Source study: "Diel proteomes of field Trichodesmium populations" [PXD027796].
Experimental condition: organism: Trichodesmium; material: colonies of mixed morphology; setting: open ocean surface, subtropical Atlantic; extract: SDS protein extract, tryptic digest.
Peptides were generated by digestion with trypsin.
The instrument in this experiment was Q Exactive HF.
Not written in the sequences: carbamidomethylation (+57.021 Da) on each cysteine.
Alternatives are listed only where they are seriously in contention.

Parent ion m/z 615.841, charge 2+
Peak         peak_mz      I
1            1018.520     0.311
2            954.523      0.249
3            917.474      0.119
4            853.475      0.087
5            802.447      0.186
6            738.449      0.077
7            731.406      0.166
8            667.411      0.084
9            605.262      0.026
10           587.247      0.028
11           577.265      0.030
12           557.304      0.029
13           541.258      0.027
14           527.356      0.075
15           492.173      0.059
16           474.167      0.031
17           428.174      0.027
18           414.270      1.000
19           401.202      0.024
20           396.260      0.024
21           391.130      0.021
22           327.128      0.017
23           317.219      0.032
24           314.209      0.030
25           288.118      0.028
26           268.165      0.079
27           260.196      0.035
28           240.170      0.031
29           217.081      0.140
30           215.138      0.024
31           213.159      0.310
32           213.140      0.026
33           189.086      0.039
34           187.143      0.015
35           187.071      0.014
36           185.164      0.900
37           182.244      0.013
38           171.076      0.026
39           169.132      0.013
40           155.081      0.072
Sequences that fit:
- VITDAGM[Oxidation]IPGIK, confident
Mods: oxidation on M7
Calculated monoisotopic mass: 1229.6690 Da
Explained intensity: 91%
Bond coverage: 8 of 11
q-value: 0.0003
Observed mass: 1229.667 Da
Annotated peaks: 155.081 int PG, 185.164 a_2, 187.071 int DA, 187.143 int IT-CO, 189.086 int TD-CO, 213.159 b_2, 215.138 int IT, 217.081 int TD, 260.196 y_2, 268.165 int IPG, 288.118 int TDA, 314.209 b_3, 317.219 y_3, 391.130 int DAGM[Oxidation], 396.260 y_4-H2O, 401.202 int ITDA, 414.270 y_4, 527.356 y_5, 667.411 y_7-CH4SO, 731.406 y_7, 738.449 y_8-CH4SO, 802.447 y_8, 853.475 y_9-CH4SO, 917.474 y_9, 954.523 y_10-CH4SO, 1018.520 y_10